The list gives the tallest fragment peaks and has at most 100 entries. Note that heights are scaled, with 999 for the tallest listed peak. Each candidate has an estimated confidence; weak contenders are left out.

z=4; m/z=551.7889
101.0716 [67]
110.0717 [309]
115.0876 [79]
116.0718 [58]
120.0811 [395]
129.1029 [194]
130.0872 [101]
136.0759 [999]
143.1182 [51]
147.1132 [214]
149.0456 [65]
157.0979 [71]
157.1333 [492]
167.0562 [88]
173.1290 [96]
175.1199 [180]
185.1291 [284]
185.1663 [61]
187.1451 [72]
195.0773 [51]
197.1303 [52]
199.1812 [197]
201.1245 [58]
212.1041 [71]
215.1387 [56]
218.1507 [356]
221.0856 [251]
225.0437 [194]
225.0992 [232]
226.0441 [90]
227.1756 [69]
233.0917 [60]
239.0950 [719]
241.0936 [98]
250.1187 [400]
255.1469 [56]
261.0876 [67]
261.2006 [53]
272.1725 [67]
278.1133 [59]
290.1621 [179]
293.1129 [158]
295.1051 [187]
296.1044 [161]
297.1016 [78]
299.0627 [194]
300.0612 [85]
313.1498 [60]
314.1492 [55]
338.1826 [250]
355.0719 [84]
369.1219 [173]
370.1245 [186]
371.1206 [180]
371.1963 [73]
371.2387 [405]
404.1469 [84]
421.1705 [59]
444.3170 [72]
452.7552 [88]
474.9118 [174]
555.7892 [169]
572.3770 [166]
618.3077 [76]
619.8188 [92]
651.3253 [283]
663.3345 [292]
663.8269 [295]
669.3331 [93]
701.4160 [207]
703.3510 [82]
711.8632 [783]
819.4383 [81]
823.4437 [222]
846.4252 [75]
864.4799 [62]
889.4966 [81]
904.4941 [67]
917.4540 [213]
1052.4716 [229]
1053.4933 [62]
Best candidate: HSLPFSLPSQME(+14.02)PRPDVPR [65%]; alternatively HSLPFSLPSQMEPRPD(+14.02)VPR [10%]; alternatively HSLPFSLPSQMEPR(+14.02)PDVPR [5%]
Protein match: E3 ubiquitin-protein ligase CBL (CBL, P22681) | Protein's organism: Homo sapiens | Measured neutral mass: 2203.126 Da
Matched peaks, assuming the first:
* 175.1199 = y1 +R
* 272.1725 = y2 +P
* 371.2387 = y3 +V
* 555.7892 = y9++
* 619.8188 = y10++ +Q
* 663.3345 = y11++ +S
* 711.8632 = y12++ +P
* 474.9118 = y12+++
* 225.0992 = b2 +HS
* 338.1826 = b3 +L
* 669.3331 = b6 +PFS
* 917.4540 = b16++
* 255.1469 = y2-NH3
* 819.4383 = y7-NH3
* 703.3510 = y12-NH3++
* 651.3253 = b6-H2O
* 313.1498 = PSQ internal
* 101.0716 = immonium Q
* 110.0717 = immonium H
* 120.0811 = immonium F

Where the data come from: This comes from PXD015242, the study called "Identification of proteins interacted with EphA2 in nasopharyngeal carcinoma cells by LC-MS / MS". The sample analysed here came from Homo sapiens. Experimental condition: strain: 5-8F nasopharyngeal carcinoma cell line; material: cell lysate; health: nasopharyngeal carcinoma; extract: anti-EphA2 co-immunoprecipitate, SDS-PAGE in-gel tryptic digest. Protease used: trypsin. MS instrument: Q Exactive | fragmentation: HCD.